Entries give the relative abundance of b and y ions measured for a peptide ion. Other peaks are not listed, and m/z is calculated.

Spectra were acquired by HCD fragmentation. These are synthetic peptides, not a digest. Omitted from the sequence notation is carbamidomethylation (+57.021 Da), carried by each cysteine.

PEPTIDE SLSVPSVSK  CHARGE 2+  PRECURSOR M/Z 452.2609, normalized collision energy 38
147.113 18 y1
201.123 29 b2
234.145 31 y2
259.153 3 y5²⁺
288.155 8 b3
333.213 16 y3
420.245 15 y4
517.298 100 y5
616.366 6 y6
703.398 18 y7

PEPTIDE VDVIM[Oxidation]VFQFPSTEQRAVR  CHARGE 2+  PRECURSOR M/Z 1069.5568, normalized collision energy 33
175.119 100 y1
215.103 14 b2
314.171 86 b3
345.224 14 y3
522.283 19 y9²⁺
574.291 19 b5
629.384 48 y5
733.381 19 y12²⁺
782.915 24 y13²⁺
962.509 71 y16²⁺
1043.559 62 y9
1190.628 24 y10
1465.755 24 y12

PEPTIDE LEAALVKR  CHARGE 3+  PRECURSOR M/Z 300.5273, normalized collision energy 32
175.119 79 y1
243.134 7 b2
258.187 17 y4²⁺
293.705 14 y5²⁺
303.214 53 y2
314.171 3 b3
329.224 6 y6²⁺
402.282 100 y3
515.366 63 y4
586.404 51 y5
657.441 10 y6

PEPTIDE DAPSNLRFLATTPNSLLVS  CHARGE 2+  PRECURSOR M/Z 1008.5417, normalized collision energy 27
187.071 1 b2
205.118 7 y2
284.124 1 b3
318.202 7 y3
431.286 2 y4
598.283 5 b6
644.338 4 b12²⁺
692.865 1 b13²⁺
729.414 47 y7
749.886 9 b14²⁺
754.384 11 b7
793.402 56 b15²⁺
830.462 20 y8
849.944 53 b16²⁺
901.453 9 b8
906.486 63 b17²⁺
915.510 13 y17²⁺
931.509 4 y9
956.020 24 b18²⁺
1002.547 6 y10
1014.537 47 b9
1085.574 41 b10
1186.621 44 b11
1287.669 100 b12
1418.800 3 y13
1498.765 5 b14
1585.797 5 b15
1698.881 12 b16
1811.965 2 b17

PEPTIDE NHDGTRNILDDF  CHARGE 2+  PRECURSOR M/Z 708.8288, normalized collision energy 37
166.086 46 y1
252.109 100 b2
281.113 21 y2
341.157 12 b6²⁺
367.136 16 b3
398.178 31 b7²⁺
454.720 14 b8²⁺
509.224 2 y4
568.776 4 b10²⁺
626.289 2 b11²⁺
651.807 8 y11²⁺
681.306 8 b6
795.349 15 b7
892.452 4 y7
908.433 9 b8
993.500 12 y8
1021.517 3 b9
1050.521 45 y9
1136.544 7 b10
1165.548 47 y10
1251.571 5 b11

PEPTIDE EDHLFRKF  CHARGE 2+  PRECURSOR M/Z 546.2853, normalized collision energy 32
166.086 24 y1
294.181 9 y2
382.136 48 b3
399.698 4 b6²⁺
424.250 100 y6²⁺
450.282 17 y3
463.746 35 b7²⁺
481.764 26 y7²⁺
495.220 8 b4
597.351 79 y4
710.435 90 y5
798.389 4 b6
847.494 13 y6
926.484 5 b7

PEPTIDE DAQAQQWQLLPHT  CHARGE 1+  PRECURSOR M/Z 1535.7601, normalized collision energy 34
187.071 6 b2
257.124 52 y2
315.130 39 b3
354.177 100 y3
386.167 55 b4
467.261 18 y4
514.226 54 b5
580.345 11 y5
642.284 82 b6
708.404 8 y6
828.363 66 b7
894.483 11 y7
956.422 42 b8
1022.542 3 y8
1069.506 54 b9
1150.600 2 y9
1182.590 13 b10
1416.702 2 b12
1420.733 2 y12

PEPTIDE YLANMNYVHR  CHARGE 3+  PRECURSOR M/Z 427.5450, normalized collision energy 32
156.593 5 y2²⁺
175.119 89 y1
206.127 3 y3²⁺
277.155 30 b2
287.658 6 y4²⁺
312.178 86 y2
344.680 7 y5²⁺
348.192 5 b3
410.200 13 y6²⁺
411.246 77 y3
462.235 6 b4
467.222 17 y7²⁺
502.740 16 y8²⁺
559.282 5 y9²⁺
574.310 86 y4
593.275 5 b5
688.353 100 y5
819.393 57 y6
933.436 25 y7
1004.473 10 y8

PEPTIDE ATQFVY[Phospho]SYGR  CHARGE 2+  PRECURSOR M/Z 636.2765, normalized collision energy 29
173.092 8 b2
175.119 8 y1
232.140 8 y2
301.151 10 b3
395.204 3 y3
412.671 17 y6²⁺
448.219 8 b4
482.236 15 y4
486.205 5 y7²⁺
550.234 3 y8²⁺
725.265 65 y5
824.334 53 y6
971.402 100 y7
1099.461 3 y8

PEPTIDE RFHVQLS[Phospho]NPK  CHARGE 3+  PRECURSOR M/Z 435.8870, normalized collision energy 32
147.113 18 y1
221.121 21 b3²⁺
244.166 31 y2
270.656 5 b4²⁺
304.177 11 b2
334.685 26 b5²⁺
358.208 4 y3
391.227 5 b6²⁺
441.236 100 b3
525.207 1 y4
540.304 54 b4
668.363 26 b5
781.447 2 b6

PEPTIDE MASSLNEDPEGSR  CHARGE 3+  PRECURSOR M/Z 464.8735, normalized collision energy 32
175.119 7 y1
203.085 4 b2
262.151 1 y2
273.138 46 y5²⁺
319.172 29 y3
330.651 2 y6²⁺
377.149 4 b4
448.215 26 y4
490.233 8 b5
545.268 100 y5
604.276 3 b6
660.295 7 y6
789.337 4 y7
903.380 2 y8

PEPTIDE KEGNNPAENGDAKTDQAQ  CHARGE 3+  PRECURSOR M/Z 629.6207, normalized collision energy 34
147.076 74 y1
218.114 28 y2
272.130 6 b5²⁺
320.656 10 b6²⁺
356.175 4 b7²⁺
429.209 5 b4
543.252 100 b5
690.342 9 y6
711.342 23 b7
761.379 14 y7
771.345 9 b15²⁺
835.374 5 b16²⁺
840.385 20 b8
870.893 6 b17²⁺
876.406 6 y8
933.427 9 y9
1047.470 7 y10
1197.513 7 b12

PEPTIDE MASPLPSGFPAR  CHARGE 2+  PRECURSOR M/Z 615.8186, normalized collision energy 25
203.085 12 b2
290.117 14 b3
343.209 5 y3
366.195 32 y7²⁺
387.170 3 b4
422.737 6 y8²⁺
471.264 39 y9²⁺
490.277 2 y4
500.254 13 b5
514.780 45 y10²⁺
547.299 3 y5
597.307 1 b6
634.331 4 y6
731.383 100 y7
844.468 6 y8
888.428 1 b9
941.520 36 y9
1028.552 12 y10
1099.589 5 y11

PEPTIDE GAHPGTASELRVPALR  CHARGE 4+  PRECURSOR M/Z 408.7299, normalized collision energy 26
129.066 1 b2
175.119 10 y1
228.650 5 y4²⁺
261.127 1 b6²⁺
266.125 15 b3
288.203 4 y2
296.646 3 b7²⁺
356.235 4 y6²⁺
359.240 4 y3
412.777 54 y7²⁺
420.199 6 b5
456.293 14 y4
477.298 39 y8²⁺
520.814 100 y9²⁺
521.247 10 b6
539.275 3 b11²⁺
555.361 3 y5
556.333 25 y10²⁺
588.810 1 b12²⁺
592.284 8 b7
606.857 1 y11²⁺
635.367 3 y12²⁺
683.894 4 y13²⁺